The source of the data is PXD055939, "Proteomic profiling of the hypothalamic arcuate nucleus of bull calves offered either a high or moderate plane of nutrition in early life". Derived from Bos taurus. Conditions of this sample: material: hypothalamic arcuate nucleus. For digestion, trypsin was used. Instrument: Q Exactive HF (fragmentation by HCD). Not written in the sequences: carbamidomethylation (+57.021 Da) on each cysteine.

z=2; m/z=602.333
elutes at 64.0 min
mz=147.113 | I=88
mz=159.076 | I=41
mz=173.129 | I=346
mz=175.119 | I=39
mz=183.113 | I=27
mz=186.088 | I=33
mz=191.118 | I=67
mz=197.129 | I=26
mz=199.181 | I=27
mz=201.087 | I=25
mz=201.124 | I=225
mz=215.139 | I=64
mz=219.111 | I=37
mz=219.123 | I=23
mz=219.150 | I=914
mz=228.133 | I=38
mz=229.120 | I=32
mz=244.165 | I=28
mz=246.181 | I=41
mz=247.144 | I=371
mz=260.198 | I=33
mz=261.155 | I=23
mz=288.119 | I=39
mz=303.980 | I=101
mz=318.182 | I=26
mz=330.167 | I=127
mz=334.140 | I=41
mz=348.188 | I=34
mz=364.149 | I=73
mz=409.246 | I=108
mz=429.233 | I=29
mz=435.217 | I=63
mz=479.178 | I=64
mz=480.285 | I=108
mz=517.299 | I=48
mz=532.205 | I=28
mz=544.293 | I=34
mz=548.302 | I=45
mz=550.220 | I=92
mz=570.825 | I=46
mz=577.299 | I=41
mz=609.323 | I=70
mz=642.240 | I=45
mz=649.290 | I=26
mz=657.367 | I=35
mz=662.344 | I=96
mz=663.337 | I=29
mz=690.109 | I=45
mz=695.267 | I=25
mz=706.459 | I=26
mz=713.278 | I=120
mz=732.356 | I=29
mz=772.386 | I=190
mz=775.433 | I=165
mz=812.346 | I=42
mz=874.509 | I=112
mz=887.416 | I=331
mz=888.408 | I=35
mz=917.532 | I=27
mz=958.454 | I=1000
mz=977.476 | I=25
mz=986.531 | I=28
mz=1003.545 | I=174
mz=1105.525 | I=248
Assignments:
  147.113 y1
  173.129 a2
  183.113 b2-H2O
  201.124 b2
  261.155 y2
  330.167 b3
  348.188 y3
  429.233 b4
  435.217 y4
  548.302 y5
  662.344 y6
  775.433 y7
  874.509 y8
  986.531 y9-NH3
  1003.545 y9
Interpretation: SLEVLNLSSNK
Match confidence: 99%
PTMs: none
Matched intensity: 24%
Bond coverage: 9 of 10
Protein: Oligodendrocyte-myelin glycoprotein (OMG, F6Q889)
Species: Bos taurus
Observed mass: 1202.651 Da
Order not fixed by the main ion series: S1-L2